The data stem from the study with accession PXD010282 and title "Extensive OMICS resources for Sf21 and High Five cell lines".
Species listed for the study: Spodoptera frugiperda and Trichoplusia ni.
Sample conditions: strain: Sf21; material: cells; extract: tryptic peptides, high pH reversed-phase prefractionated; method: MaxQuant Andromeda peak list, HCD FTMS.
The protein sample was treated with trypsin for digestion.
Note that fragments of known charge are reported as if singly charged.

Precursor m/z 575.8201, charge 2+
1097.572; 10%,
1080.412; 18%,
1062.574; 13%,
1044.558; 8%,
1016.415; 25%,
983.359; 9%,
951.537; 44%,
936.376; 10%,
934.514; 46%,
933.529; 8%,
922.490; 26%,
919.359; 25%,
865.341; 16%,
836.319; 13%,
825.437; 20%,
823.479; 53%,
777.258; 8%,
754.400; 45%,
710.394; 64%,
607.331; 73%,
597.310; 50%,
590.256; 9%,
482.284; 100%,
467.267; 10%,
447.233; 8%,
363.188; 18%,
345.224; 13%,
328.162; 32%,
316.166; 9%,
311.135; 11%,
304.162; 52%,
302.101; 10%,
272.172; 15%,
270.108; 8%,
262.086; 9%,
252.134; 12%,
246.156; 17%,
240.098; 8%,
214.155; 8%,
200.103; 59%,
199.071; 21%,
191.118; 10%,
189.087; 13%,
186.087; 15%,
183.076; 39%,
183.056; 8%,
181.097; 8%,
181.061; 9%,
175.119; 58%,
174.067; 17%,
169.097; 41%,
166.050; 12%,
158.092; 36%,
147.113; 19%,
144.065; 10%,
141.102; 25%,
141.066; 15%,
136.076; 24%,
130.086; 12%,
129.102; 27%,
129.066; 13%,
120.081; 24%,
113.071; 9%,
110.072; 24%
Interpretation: AQQLIDHVAR (0.99)
Modifications: none
Monoisotopic mass: 1149.6255 Da
Precursor mass error: +0.2 ppm
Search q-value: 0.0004
Measured neutral mass: 1149.626 Da
Stretches of unproven order: A1-Q2
Ion assignments: {"175.119": "y1 +R", "246.156": "y2 +A", "345.224": "y3 +V", "482.284": "y4 +H", "597.310": "y5 +D", "710.394": "y6 +I", "823.479": "y7 +L", "951.537": "y8 +Q", "200.103": "b2 +AQ", "328.162": "b3 +Q", "158.092": "y1-NH3", "933.529": "y8-H2O", "934.514": "y8-NH3", "467.267": "y8-H2O^2", "1062.574": "y9-NH3", "183.076": "b2-NH3", "311.135": "b3-NH3", "110.072": "imm(H)"}